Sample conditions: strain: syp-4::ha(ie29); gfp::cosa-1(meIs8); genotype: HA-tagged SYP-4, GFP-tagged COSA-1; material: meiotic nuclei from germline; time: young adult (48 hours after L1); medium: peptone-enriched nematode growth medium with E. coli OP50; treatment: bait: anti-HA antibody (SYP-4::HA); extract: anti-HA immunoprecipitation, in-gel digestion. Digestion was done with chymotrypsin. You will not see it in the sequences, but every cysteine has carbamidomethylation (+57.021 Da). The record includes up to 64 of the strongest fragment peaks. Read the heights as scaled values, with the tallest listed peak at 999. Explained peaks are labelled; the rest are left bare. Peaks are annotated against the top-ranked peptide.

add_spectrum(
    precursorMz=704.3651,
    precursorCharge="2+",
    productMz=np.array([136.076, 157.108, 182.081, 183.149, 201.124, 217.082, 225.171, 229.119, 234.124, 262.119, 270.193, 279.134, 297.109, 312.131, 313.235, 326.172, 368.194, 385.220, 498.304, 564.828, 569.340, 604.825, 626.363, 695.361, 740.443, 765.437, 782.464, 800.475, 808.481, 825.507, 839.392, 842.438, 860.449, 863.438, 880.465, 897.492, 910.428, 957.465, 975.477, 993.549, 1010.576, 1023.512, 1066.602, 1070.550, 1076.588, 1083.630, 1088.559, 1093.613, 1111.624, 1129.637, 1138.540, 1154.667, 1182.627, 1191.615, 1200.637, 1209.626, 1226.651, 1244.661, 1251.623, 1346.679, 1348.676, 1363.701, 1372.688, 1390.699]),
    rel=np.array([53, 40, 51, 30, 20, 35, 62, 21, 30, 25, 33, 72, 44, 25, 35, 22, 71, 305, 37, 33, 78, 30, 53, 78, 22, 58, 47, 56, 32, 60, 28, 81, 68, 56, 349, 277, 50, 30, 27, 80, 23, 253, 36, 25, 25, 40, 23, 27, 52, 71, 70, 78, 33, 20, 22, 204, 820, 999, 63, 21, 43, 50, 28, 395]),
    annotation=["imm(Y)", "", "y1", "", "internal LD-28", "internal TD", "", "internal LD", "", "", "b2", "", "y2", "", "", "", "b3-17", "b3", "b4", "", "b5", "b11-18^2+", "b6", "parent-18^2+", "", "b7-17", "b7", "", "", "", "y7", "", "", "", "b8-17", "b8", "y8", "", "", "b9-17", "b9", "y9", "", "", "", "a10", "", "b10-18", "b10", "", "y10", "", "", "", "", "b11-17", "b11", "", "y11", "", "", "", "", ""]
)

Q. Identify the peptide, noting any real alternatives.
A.
  RLDLAGRDLTDY | 0.99